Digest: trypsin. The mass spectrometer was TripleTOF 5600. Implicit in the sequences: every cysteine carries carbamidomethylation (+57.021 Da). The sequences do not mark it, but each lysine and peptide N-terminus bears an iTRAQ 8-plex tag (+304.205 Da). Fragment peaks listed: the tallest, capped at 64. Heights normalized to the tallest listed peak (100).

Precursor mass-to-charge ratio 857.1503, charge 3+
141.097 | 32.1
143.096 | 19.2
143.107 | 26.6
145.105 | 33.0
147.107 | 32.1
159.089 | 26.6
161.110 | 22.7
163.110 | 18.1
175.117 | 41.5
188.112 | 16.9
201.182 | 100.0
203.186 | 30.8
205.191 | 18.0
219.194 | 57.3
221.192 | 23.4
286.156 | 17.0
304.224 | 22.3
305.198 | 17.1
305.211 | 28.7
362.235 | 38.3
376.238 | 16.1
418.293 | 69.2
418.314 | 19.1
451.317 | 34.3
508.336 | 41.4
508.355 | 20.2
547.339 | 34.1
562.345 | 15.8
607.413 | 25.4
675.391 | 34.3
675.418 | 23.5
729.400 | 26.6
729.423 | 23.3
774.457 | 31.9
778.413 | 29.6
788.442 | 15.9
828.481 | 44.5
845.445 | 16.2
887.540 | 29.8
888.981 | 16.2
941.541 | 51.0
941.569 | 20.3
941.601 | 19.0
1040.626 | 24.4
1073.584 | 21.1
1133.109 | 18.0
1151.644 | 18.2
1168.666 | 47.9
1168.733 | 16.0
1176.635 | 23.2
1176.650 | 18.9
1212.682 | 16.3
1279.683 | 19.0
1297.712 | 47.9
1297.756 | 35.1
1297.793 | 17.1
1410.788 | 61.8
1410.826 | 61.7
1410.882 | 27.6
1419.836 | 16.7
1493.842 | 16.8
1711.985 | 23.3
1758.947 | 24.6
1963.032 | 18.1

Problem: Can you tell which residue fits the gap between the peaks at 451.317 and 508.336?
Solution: The difference is 57.019, which corresponds to glycine (G), residue mass 57.021.

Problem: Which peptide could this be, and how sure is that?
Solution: GSITDRIEISAQNSWVGK, probability 0.99

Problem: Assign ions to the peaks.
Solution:
* 159.089 = immonium W
* 305.211 = cleaved tag
* 362.235 = b1
* 451.317 = y1
* 508.336 = y2
* 562.345 = b3
* 607.413 = y3
* 778.413 = b5
* 788.442 = b12^2
* 845.445 = b13^2
* 888.981 = b14^2
* 1176.635 = y8-NH3
* 1176.650 = b8
* 1758.947 = b14-H2O
* 1963.032 = b15

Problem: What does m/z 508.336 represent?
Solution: m/z 508.336 is due to y2, that is, the last 2 residues (GK), charge 1+.